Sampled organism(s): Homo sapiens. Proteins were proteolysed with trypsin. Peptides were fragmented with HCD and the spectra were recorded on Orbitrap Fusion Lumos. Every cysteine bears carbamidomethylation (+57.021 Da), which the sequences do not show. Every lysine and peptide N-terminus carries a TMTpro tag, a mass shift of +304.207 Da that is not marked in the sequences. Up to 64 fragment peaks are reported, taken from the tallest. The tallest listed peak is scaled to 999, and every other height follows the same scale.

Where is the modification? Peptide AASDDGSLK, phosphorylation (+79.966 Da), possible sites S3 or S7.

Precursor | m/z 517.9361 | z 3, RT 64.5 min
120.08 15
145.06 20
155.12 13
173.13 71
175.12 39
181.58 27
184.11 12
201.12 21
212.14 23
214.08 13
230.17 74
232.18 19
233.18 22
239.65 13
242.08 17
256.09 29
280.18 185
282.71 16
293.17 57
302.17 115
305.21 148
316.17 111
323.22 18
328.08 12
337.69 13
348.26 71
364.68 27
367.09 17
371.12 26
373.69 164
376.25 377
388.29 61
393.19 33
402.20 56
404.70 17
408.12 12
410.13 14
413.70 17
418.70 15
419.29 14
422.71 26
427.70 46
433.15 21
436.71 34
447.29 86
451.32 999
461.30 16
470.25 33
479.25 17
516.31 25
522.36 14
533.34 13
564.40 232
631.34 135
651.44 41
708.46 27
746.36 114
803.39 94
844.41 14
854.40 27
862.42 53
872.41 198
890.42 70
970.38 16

The modification is placed on S3, which gives AAS(ph)DDGSLK. S3 accounts for y3 at 651.44 and y4 at 708.46, which S7 cannot do.

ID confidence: almost certain
Explained peaks:
451.32	y1
376.25	b1
564.40	y2
305.21	cleaved tag
631.34	b4-H3PO4
746.36	b5-H3PO4
803.39	b6-H3PO4
447.29	b2
348.26	a1
173.13	internal-SL-CO
890.42	b7-H3PO4
651.44	y3
708.46	y4
516.31	b3-H3PO4
201.12	internal-SL
145.06	internal-GS
282.71	y2^2+
970.38	b7-H2O
419.29	a2